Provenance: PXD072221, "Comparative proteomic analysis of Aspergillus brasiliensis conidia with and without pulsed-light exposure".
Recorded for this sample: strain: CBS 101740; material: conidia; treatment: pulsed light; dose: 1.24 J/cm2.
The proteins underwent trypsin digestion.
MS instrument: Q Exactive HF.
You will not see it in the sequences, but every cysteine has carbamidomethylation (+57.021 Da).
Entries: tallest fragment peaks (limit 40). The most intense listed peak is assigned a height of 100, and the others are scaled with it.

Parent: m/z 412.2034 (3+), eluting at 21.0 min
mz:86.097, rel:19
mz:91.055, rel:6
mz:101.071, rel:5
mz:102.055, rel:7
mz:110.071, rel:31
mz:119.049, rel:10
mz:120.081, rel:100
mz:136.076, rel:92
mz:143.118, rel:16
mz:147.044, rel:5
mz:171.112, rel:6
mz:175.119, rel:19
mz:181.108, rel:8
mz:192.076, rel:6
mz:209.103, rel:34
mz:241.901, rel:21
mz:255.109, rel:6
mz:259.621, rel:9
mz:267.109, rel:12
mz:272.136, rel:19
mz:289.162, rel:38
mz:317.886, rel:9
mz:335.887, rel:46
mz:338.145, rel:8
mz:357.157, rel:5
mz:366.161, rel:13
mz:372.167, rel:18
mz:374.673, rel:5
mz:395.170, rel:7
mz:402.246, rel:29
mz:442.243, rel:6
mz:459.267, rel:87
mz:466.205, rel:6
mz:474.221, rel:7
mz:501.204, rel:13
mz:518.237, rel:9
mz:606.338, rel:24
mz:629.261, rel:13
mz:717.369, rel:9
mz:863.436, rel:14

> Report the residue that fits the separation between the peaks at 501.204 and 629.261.
A difference of 128.057 is observed; it matches glutamine (Q), residue mass 128.059.

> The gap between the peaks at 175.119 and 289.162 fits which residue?
The residue matching the gap of 114.043 is asparagine (N), residue mass 114.043.

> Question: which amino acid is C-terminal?
It is arginine (R).

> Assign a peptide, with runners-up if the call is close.
YAHEQFGLNR
Posterior probability: 99%

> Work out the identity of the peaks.
175.119 -> y(1) | 289.162 -> y(2) | 402.246 -> y(3) | 459.267 -> y(4) | 606.338 -> y(5) | 863.436 -> y(7) | 372.167 -> b(3) | 501.204 -> b(4) | 629.261 -> b(5) | 272.136 -> y(2)-NH3 | 442.243 -> y(4)-NH3 | 717.369 -> y(6)-NH3 | 143.118 -> internal GL-CO | 171.112 -> internal GL | 181.108 -> internal AH-CO | 209.103 -> internal AH | 267.109 -> internal HE | 338.145 -> internal AHE | 395.170 -> internal HEQ | 466.205 -> internal AHEQ | 86.097 -> imm. L/I | 101.071 -> imm. Q | 102.055 -> imm. E | 110.071 -> imm. H | 120.081 -> imm. F | 136.076 -> imm. Y

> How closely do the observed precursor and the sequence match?
The m/z should be 412.2036 in theory, so the error is -0.6 ppm.

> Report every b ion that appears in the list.
b3, b4 and b5.